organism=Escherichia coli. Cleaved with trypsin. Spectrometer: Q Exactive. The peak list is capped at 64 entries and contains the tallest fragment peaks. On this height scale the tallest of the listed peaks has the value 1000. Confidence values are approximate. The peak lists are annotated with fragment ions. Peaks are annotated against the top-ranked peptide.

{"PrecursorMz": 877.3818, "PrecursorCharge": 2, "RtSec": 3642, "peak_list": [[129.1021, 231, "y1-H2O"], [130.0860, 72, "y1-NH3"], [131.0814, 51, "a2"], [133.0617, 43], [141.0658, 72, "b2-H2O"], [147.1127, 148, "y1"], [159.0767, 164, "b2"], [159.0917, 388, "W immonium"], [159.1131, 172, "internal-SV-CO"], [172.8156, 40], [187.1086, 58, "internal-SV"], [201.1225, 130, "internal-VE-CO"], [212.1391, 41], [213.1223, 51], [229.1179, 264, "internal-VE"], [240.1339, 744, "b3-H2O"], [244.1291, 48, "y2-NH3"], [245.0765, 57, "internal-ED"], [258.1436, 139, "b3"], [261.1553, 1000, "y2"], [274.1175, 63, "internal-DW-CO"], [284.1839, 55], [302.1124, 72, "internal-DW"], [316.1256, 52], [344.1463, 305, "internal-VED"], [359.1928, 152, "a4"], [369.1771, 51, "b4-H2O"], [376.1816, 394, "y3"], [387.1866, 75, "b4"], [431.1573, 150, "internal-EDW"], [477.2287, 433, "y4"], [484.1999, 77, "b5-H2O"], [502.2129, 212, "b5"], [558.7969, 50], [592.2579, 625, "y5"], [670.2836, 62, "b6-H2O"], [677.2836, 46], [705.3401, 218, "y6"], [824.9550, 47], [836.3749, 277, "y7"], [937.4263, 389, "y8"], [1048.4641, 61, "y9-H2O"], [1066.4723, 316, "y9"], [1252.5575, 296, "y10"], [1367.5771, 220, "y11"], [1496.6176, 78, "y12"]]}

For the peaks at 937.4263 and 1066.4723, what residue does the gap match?
Gap 129.0460: glutamate (E), residue mass 129.0426.

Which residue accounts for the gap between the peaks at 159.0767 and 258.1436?
Measured gap 99.0669 versus residue mass 99.0684: a match to valine (V).

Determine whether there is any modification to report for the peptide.
Yes, modified as follows: deamidation on N13.

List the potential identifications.
ASVEDWETMIDTN(deam)NK
ID confidence: 95%

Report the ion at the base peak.
Ion: y2. m/z: 261.1553. Corresponds to the last 2 residues (NK), charge 1+.